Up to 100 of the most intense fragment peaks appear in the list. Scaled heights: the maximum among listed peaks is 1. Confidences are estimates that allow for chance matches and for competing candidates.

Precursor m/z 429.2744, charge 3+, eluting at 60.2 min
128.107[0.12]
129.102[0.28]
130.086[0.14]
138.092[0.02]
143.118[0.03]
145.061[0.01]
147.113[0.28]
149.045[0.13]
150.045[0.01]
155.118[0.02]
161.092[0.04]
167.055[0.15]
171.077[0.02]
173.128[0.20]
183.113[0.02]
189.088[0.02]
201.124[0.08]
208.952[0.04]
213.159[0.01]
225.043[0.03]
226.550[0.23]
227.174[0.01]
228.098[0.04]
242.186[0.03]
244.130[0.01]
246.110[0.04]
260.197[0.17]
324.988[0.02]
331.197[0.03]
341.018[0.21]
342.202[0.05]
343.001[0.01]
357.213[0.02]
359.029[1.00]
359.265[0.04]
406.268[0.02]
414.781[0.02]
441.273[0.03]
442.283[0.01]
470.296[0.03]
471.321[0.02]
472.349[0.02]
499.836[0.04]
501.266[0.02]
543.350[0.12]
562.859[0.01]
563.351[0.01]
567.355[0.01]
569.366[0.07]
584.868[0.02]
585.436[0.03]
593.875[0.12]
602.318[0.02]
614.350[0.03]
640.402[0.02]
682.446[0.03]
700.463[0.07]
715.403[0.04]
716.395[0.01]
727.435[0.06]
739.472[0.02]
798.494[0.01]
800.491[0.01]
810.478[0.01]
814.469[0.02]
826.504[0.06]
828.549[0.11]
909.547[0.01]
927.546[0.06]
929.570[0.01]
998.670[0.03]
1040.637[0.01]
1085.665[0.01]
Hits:
- VTSGIKDLLVLK: 99%
Chemical formula: C59H108N14O17
Calculated monoisotopic mass: 1284.8017 Da
Error: -0.2 ppm
Intensity explained: 45%
Backbone bonds with an ion: 11 of 11
Residues whose order the peaks leave open: none
What each peak is:
- 129.102: y1-H2O
- 147.113: y1
- 173.128: a2
- 260.197: y2
- 130.086: y1-NH3
- 543.350: y10++
- 593.875: y11++
- 828.549: y7
- 201.124: b2
- 700.463: y6
- 927.546: b9
- 342.202: internal DLL
- 359.265: y3
- 246.110: internal TSG
- 499.836: y9++
- 228.098: internal TSG-H2O
- 242.186: y2-H2O
- 470.296: internal IKDL
- 585.436: y5
- 682.446: y6-H2O
- 441.273: internal DLLV
- 998.670: y9
- 414.781: y7++
- 183.113: b2-H2O
- 584.868: y11-H2O++
- 814.469: b8
- 472.349: y4
- 471.321: y8++
- 357.213: internal IKD
- 406.268: y7-NH3++
- 909.547: b9-H2O

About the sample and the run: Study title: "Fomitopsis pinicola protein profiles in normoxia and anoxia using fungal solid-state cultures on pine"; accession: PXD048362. The sample was prepared from Fomitopsis pinicola. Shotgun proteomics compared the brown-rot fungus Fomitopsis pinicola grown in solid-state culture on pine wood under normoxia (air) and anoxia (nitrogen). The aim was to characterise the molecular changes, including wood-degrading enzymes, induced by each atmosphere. Cleavage enzyme: trypsin. Tandem mass spectra were obtained on Orbitrap Exploris 480.